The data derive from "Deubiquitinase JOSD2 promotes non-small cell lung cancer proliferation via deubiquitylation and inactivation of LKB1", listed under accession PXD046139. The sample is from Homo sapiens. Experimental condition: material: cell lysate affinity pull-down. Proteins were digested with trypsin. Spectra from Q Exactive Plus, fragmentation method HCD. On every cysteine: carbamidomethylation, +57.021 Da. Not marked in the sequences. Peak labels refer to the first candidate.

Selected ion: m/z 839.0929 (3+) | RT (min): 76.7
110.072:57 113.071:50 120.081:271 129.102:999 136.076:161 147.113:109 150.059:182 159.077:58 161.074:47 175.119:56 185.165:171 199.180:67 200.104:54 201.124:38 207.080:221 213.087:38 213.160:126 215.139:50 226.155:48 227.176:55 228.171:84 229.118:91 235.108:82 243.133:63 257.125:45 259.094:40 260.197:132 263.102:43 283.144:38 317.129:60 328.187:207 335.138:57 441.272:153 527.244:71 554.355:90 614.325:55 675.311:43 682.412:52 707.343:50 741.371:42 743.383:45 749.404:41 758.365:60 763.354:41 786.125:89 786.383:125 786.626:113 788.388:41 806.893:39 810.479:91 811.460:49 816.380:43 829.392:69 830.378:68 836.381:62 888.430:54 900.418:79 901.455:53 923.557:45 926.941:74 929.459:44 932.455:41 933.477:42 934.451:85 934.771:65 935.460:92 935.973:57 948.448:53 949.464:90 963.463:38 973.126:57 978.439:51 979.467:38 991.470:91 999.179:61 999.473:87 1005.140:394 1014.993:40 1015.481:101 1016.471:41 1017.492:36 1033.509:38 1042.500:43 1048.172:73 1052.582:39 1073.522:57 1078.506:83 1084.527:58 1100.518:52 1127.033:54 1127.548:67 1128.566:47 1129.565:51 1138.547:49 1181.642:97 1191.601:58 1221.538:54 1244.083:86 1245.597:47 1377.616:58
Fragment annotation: 150.059 = y1, 207.080 = y2, 335.138 = y3, 948.448 = y9, 1221.538 = y12, 229.118 = b2, 328.187 = b3, 441.272 = b4, 554.355 = b5, 682.412 = b6, 810.479 = b7, 923.557 = b8, 1181.642 = b10, 317.129 = y3-H2O, 201.124 = a2
Peptide: IDVLLQQIEELGSEGKVEEAQGM 99%
Modified residues: none | Theoretical neutral mass: 2514.2523 Da | Precursor mass error: +1.8 ppm | Explained intensity: 18% | Cleavages seen: 13 of 22 | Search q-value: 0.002 | From protein: Luc7-like protein 3 (LUC7L3, O95232) | Peptide ends: one end was not made by the enzyme | Residues the ladder does not order: I1-D2, G12-E14, G15-A20